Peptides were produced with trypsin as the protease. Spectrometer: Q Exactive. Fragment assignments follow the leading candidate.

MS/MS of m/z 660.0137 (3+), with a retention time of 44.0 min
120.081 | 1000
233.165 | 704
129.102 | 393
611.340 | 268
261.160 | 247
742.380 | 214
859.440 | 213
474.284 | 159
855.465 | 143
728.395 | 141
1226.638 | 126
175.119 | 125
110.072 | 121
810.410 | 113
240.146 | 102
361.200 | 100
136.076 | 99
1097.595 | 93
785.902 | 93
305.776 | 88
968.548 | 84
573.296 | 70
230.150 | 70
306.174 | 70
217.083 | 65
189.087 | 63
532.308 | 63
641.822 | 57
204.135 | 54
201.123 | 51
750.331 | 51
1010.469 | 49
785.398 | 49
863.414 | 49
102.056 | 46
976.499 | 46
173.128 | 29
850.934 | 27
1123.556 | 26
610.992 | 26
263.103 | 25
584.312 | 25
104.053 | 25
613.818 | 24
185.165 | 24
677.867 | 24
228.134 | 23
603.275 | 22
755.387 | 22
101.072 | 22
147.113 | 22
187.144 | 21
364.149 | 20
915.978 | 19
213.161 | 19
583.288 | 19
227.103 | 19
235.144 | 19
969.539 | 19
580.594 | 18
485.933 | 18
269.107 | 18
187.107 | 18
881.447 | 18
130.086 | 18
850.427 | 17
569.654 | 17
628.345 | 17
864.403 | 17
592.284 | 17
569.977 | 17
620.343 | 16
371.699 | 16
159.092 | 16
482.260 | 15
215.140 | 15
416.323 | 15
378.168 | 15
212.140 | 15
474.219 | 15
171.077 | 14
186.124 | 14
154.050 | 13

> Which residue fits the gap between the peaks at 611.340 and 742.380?
The step is 131.040; methionine (M) has residue mass 131.040 and matches it.

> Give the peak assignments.
175.119	y1 +R
361.200	y2 +W
474.284	y3 +L
611.340	y4 +H
306.174	y4 2+
742.380	y5 +M
371.699	y5 2+
855.465	y6 +L
968.548	y7 +I
1097.595	y8 +E
1226.638	y9 +E
613.818	y9 2+
677.867	y10 2+ +K
728.395	y11 2+ +T
785.902	y12 2+ +D
859.440	y13 2+ +F
573.296	y13 3+
915.978	y14 2+ +L
610.992	y14 3+
261.160	b2 +FL
881.447	b7
1010.469	b8 +E
1123.556	b9 +I
850.427	y13-H2O 2+
850.934	y13-NH3 2+
863.414	b7-H2O
864.403	b7-NH3
233.165	a2
189.087	internal DT-CO
212.140	internal TK-H2O
217.083	internal DT
230.150	internal TK
263.103	internal FD
269.107	internal MH
364.149	internal FDT
474.219	internal DTKE
102.056	immonium E
104.053	immonium M
110.072	immonium H
120.081	immonium F
159.092	immonium W

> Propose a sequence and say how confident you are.
FLFDTKEEILMHLWR
How sure: firm
Other candidates: none